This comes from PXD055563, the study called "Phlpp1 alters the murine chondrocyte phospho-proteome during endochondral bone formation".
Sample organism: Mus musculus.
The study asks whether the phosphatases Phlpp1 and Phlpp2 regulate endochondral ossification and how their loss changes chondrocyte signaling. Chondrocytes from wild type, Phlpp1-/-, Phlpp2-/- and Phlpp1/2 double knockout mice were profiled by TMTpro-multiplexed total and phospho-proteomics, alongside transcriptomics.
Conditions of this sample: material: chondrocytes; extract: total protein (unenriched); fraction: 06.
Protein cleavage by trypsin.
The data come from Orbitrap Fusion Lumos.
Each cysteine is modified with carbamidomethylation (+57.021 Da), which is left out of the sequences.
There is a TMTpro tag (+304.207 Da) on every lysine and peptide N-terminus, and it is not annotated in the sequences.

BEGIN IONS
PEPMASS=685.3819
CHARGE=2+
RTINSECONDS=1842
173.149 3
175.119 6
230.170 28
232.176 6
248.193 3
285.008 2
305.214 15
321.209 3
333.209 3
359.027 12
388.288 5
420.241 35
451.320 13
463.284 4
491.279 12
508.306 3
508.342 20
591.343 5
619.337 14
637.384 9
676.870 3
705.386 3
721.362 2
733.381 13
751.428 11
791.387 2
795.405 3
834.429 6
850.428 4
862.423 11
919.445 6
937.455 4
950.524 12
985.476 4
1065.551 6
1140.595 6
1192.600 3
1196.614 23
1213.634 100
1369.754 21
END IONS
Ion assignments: 305.214 = whole tag; 420.241 = b1; 451.320 = y1; 463.284 = a2; 491.279 = b2; 508.342 = y2; 591.343 = a3; 619.337 = b3; 637.384 = y3; 676.870 = precursor-NH3++; 705.386 = a4; 733.381 = b4; 751.428 = y4; 834.429 = a5; 862.423 = b5; 919.445 = b6; 950.524 = y6; 1369.754 = precursor
Call: DAQNEGK (confident, 99%)
Modifications: only the fixed ones | Calculated monoisotopic mass: 1368.7494 Da | Precursor error: -0.1 ppm | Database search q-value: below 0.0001 | Source protein: Inositol 1,4,5-trisphosphate-gated calcium channel ITPR2 (Itpr2, Q9Z329) | Position in protein: 324-330 | Organism: Mus musculus | Observed mass: 1368.749 Da | Residues whose order the peaks leave open: none